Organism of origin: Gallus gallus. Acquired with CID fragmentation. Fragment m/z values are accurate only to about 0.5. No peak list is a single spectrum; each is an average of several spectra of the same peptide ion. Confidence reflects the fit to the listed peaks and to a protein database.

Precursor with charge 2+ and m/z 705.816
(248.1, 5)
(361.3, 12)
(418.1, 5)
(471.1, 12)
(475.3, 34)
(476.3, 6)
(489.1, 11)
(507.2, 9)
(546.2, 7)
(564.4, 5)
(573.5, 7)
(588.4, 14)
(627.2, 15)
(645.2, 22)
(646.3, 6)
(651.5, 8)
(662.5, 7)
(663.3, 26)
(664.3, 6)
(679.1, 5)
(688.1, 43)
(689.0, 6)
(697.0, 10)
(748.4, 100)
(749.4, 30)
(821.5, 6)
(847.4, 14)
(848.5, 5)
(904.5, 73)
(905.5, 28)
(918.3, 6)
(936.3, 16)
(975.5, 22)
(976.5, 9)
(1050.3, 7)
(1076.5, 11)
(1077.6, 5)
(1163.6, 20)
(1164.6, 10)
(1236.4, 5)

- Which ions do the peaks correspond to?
  248.1 b2, 361.3 y2, 418.1 b4-H2O, 475.3 y3, 476.3 y3 isotope, 489.1 b5-H2O, 507.2 b5, 546.2 b6-H2O, 564.4 b6, 573.5 y10-H2O++, 588.4 y4, 645.2 b7-H2O, 662.5 y11++, 663.3 b7, 664.3 b7 isotope, 697.0 prec-H2O++, 748.4 y5, 749.4 y5 isotope, 847.4 y6, 848.5 y6 isotope, 904.5 y7, 905.5 y7 isotope, 918.3 b9-H2O, 936.3 b9, 975.5 y8, 976.5 y8 isotope, 1076.5 y9, 1077.6 y9 isotope, 1163.6 y10, 1164.6 y10 isotope, 1236.4 b11

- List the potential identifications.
  1) SC[+57.0215]STAGVC[+57.0215]INWR - 99%

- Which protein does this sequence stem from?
  Mucin-5B (MUC5B, Q98UI9), residues 1105 to 1116.